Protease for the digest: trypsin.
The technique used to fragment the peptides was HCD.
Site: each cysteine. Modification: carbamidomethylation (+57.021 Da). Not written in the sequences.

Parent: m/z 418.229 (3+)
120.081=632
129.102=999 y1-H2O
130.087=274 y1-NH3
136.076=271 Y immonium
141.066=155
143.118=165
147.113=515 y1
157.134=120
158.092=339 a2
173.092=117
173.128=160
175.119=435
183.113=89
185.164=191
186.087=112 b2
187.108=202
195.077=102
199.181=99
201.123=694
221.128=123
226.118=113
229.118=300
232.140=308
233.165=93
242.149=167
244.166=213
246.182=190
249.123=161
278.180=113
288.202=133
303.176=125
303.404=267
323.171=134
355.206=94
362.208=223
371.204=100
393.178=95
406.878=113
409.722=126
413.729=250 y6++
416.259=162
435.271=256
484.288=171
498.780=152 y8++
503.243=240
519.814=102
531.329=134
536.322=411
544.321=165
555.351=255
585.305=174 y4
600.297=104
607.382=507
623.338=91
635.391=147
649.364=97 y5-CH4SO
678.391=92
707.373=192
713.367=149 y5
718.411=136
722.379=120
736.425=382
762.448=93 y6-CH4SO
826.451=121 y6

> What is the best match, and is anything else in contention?
NAAGIIQYM[Oxidation]KK, near certain

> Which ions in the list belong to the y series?
y1, y4, y5, y6 and y8.

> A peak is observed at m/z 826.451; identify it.
m/z 826.451 is identified as y6, representing the last 6 residues (IQYMKK), charge 1+.